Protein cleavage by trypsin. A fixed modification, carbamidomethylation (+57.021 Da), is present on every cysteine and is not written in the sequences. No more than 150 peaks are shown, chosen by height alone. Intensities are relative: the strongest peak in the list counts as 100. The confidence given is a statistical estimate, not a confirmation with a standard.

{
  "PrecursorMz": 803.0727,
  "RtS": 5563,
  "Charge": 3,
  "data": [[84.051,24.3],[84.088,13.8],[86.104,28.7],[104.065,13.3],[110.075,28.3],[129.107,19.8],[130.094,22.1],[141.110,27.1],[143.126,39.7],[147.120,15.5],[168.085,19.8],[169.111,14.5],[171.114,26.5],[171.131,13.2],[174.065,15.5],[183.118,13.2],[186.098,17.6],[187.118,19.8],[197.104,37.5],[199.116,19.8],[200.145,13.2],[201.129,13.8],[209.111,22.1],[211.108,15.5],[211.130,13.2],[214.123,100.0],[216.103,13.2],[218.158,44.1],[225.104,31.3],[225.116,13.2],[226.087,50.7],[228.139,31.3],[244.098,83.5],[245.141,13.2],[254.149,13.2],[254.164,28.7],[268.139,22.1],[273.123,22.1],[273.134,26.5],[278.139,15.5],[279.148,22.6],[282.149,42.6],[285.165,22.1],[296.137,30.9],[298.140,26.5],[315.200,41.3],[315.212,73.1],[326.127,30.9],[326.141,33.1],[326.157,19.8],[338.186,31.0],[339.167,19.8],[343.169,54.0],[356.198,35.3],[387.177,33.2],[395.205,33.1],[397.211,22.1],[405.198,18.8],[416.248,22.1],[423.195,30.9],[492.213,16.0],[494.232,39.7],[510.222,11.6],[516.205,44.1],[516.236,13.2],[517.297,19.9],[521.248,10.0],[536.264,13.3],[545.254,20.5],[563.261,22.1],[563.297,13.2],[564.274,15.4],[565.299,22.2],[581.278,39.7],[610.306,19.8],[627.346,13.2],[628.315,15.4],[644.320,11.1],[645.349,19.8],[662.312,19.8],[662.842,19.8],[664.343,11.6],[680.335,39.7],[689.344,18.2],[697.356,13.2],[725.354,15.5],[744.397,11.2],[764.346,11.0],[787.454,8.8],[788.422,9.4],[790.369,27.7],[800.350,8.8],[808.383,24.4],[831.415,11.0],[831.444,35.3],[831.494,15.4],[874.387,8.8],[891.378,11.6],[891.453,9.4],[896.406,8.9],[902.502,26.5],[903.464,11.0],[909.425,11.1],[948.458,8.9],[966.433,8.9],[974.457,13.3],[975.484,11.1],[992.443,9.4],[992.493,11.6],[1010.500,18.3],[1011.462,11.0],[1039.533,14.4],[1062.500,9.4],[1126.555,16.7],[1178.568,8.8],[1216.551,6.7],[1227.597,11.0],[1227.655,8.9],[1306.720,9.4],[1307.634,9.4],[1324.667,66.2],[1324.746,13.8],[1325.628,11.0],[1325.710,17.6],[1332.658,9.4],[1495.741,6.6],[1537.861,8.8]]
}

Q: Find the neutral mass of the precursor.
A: 2406.196 Da, which is the difference m/z − 1.00728 multiplied by 3.

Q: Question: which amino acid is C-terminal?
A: K (lysine).

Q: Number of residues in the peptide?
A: It contains 23 residues.

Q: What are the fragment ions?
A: y4+ 416.248, y5+ +T 517.297, y6+ +Q 645.349, y7+ +V 744.397, y8+ +S 831.444, y9+ +A 902.502, y10+ +H 1039.533, y11+ +S 1126.555, y12+ +T 1227.597, y13+ +P 1324.667, y13++ 662.842, b2+ +[Acetyl]-MV 273.123, b3+ +N 387.177, b4+ +E 516.205, b7+ +VQG 800.350, y6-H2O+ 627.346, y6-NH3+ 628.315, y13-NH3+ 1307.634, b8-NH3+ 896.406

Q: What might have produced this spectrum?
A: [Acetyl]-MVNEVQGIGIPTSHASVQTAPTK, probability 99%

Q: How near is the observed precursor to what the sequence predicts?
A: The calculated m/z comes out at 803.0810, for an error of -10.4 ppm.